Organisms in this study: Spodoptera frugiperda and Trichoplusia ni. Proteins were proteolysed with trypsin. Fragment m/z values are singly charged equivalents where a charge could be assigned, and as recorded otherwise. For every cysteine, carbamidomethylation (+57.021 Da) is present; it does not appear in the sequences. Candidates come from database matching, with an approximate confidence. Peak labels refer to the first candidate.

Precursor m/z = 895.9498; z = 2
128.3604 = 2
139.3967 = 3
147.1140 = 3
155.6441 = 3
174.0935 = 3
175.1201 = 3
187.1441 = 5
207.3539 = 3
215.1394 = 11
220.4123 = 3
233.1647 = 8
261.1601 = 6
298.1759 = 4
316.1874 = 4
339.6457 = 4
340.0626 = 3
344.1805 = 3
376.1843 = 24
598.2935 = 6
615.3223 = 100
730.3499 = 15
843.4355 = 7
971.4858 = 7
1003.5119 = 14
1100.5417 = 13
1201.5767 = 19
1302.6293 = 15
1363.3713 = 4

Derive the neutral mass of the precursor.
The value is 1789.885 Da, the product of (m/z − 1.00728) and 2.

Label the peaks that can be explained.
y1 at 175.1201, y5 at 615.3223, y6 at 730.3499, y7 at 843.4355, y8 at 971.4858, y9 at 1100.5417, y10 at 1201.5767, y11 at 1302.6293, b2 at 261.1601, b3 at 376.1843, y5-17 at 598.2935, a2 at 233.1647, int LT-28 at 187.1441, int LT at 215.1394, int LTT-18 at 298.1759, int LTT at 316.1874

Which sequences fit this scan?
LFDLTTEQIDPQTNR [0.99]